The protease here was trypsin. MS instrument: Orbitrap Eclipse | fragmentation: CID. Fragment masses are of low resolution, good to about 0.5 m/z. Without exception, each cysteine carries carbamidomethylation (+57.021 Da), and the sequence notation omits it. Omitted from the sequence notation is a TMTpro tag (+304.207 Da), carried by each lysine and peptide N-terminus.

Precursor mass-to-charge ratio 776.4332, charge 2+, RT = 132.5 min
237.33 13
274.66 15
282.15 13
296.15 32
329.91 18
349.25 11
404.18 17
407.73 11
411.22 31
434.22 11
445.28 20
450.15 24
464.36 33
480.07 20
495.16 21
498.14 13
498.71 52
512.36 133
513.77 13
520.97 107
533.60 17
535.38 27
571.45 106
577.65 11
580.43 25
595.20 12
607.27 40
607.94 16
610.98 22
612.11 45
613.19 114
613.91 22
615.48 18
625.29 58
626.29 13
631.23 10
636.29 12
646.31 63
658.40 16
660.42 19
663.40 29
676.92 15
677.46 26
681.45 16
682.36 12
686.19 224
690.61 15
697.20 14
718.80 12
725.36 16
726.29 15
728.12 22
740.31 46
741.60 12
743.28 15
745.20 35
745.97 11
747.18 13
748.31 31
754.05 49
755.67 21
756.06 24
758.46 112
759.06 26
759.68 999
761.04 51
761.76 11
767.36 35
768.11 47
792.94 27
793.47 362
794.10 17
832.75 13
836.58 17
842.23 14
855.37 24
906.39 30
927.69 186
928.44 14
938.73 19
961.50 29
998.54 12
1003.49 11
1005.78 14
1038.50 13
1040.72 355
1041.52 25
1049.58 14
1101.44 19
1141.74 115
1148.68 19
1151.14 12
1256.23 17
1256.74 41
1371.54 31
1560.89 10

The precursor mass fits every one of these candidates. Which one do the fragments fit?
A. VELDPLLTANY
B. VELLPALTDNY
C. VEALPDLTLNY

B, peptide VELLPALTDNY.

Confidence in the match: 0.99
What each peak is:
296.15,y2
411.22,y3
495.16,y4-NH3
512.36,y4
607.27,y5-H2O
625.29,y5
626.29,y5 isotope
646.31,b3
759.68,b4
793.47,y7
906.39,y8
927.69,b6
1040.72,b7
1141.74,b8
1256.74,b9